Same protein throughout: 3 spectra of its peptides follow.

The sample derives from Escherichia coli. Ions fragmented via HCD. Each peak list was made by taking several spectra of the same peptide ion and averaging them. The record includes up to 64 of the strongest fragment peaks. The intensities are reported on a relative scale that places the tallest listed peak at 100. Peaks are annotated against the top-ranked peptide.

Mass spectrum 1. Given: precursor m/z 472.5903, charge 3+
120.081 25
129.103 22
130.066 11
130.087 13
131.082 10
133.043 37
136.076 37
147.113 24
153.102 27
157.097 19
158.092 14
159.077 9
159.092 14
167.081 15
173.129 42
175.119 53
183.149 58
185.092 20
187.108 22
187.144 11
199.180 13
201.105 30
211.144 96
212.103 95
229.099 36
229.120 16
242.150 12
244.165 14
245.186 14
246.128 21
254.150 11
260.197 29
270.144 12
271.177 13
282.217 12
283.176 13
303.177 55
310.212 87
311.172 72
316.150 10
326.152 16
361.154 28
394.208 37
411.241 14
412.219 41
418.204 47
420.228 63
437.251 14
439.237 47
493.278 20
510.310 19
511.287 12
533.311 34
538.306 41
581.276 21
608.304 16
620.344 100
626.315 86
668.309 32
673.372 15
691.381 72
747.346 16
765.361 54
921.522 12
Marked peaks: 129.103 -> y1-18, 130.087 -> y1-17, 133.043 -> imm(C(cam)), 147.113 -> y1, 212.103 -> b2, 260.197 -> y2, 283.176 -> a3, 311.172 -> b3, 316.150 -> int TVD, 361.154 -> int SLC[Carbamidomethyl], 394.208 -> b4-18, 412.219 -> b4, 420.228 -> y3, 493.278 -> b5-18, 511.287 -> b5, 533.311 -> y4, 608.304 -> b6-18, 620.344 -> y5, 626.315 -> b6, 673.372 -> y6-18, 691.381 -> y6
Call: PNVTVDVASLC[Carbamidomethyl]LK
Confidence: high

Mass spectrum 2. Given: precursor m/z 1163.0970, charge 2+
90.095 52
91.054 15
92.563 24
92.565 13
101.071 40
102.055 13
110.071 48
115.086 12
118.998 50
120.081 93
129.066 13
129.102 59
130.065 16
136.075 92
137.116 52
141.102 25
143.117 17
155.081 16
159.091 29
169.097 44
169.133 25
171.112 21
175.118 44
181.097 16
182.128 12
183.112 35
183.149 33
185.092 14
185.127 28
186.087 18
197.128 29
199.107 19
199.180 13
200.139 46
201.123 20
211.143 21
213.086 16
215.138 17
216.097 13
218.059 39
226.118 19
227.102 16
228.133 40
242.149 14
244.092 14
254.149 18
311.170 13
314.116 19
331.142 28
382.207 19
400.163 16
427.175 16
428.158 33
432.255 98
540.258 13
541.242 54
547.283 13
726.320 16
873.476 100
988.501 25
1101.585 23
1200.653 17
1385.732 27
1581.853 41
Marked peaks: 101.071 -> a1, 175.118 -> y1, 200.139 -> a2, 228.133 -> b2, 254.149 -> int PVG, 314.116 -> b3-17, 331.142 -> b3, 382.207 -> int PVGQ, 427.175 -> b4-18, 428.158 -> b4-17, 432.255 -> y4, 540.258 -> b5-18, 541.242 -> b5-17, 547.283 -> y5, 726.320 -> b7-18, 873.476 -> y9, 988.501 -> y10, 1101.585 -> y11, 1200.653 -> y12, 1385.732 -> y14, 1581.853 -> y16
Call: QVCNLADPVGQVIDGGVLDSGLR
Confidence: high

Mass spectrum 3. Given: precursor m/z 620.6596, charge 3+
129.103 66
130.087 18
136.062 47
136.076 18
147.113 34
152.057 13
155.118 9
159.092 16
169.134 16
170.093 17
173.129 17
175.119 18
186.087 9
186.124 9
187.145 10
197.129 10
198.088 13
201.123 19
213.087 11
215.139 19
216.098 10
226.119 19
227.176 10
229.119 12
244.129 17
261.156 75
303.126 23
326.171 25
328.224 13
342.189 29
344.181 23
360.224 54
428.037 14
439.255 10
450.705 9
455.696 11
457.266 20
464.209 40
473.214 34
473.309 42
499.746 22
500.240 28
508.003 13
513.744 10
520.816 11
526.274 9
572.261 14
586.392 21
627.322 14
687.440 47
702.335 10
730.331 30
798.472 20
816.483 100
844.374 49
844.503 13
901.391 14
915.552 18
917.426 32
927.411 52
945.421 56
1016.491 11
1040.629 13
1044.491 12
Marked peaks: 129.103 -> y1-18, 130.087 -> y1-17, 147.113 -> y1, 173.129 -> int TV-28, 187.145 -> int TL-28, 197.129 -> int TL-18, 198.088 -> int NT-18, 201.123 -> int TV, 215.139 -> int TL, 216.098 -> int NT, 227.176 -> int LL, 229.119 -> int VE, 244.129 -> y2-17, 261.156 -> y2, 326.171 -> int ETL-18, 328.224 -> int TLL, 344.181 -> int ETL, 360.224 -> y3, 457.266 -> int ETLL, 464.209 -> b8-18^2, 473.214 -> b8^2, 473.309 -> y4, 513.744 -> b9-18^2, 586.392 -> y5, 687.440 -> y6, 702.335 -> a6, 730.331 -> b6, 798.472 -> y7-18, 816.483 -> y7, 844.374 -> b7, 915.552 -> y8, 917.426 -> a8, 927.411 -> b8-18, 945.421 -> b8, 1016.491 -> a9, 1044.491 -> b9
Call: QRPSTC[Carbamidomethyl]NTVETLLVNK
Confidence: high

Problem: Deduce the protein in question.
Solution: Gamma-glutamyl phosphate reductase (proA, P07004).

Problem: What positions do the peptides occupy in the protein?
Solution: QVCNLADPVGQVIDGGVLDSGLR (82-104), PNVTVDVASLCLK (123-135), QRPSTCNTVETLLVNK (248-263).

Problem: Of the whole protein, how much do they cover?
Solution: They cover 12% of the protein, 52 of its 417 residues.